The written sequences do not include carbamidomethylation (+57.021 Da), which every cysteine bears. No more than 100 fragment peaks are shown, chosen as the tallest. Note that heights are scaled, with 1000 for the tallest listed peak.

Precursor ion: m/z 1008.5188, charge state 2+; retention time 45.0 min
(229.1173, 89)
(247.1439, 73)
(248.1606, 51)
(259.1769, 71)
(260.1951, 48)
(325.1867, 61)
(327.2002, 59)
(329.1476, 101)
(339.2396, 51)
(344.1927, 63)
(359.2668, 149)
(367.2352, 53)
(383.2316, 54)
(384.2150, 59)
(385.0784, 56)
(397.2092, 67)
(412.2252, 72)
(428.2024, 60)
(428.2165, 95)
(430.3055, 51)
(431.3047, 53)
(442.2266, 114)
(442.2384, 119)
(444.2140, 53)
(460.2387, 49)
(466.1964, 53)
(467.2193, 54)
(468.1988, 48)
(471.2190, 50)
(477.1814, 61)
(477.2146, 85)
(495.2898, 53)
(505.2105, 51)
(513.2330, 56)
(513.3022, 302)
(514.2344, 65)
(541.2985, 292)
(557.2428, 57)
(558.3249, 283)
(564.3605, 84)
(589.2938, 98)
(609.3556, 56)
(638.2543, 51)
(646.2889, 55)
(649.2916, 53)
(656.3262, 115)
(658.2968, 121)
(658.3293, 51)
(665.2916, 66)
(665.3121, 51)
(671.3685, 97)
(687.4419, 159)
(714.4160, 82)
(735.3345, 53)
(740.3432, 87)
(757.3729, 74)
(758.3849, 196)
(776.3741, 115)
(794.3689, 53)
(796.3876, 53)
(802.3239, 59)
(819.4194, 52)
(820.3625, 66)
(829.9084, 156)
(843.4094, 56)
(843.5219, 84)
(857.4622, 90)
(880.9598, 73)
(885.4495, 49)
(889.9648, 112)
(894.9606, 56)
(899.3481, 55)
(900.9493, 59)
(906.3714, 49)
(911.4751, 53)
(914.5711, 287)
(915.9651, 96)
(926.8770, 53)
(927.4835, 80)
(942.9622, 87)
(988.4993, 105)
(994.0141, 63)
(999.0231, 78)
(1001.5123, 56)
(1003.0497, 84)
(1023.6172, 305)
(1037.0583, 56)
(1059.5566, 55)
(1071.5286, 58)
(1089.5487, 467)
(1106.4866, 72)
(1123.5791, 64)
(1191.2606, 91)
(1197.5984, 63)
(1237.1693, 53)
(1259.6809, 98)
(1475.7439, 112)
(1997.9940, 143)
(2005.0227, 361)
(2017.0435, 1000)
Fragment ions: b2 = 229.12; y2 = 260.20; int(DVN) = 329.15; y3 = 359.27; int(DVNV) = 428.22; y4 = 430.31; b4 = 442.23; a5 = 513.30; b5 = 541.30; b6 = 656.33; b7-NH3 = 740.34; b7 = 757.37; b8-H2O = 796.39; y17-H2O 2+ = 885.45; b9 = 927.48; y18-H2O 2+ = 942.96; y9 = 988.50; y10-H2O = 1071.53; y10 = 1089.55; y12 = 1259.68; y14 = 1475.74
Putative IDs:
* LDVNVDTGLTADDWAAVIK, secure
Modified residues: none | Elemental formula: C89H142N22O31 | Calculated mass: 2015.0211 Da | Precursor mass error: +0.9 ppm | Intensity explained: 26% | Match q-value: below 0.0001 | Species: Caulobacter vibrioides | Neutral mass: 2015.023 Da | Residues whose order the peaks leave open: L1-D2, V3-N4, G8-L9, A11-A15, I18-K19

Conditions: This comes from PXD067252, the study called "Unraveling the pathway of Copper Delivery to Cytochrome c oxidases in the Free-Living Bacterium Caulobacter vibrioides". Taxon: Caulobacter vibrioides NA1000. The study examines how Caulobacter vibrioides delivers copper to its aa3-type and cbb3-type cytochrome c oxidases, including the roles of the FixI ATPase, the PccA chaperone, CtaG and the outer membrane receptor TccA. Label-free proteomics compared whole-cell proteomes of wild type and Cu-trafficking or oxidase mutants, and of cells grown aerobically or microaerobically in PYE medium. The proteins were cleaved with trypsin. The data come from timsTOF Pro.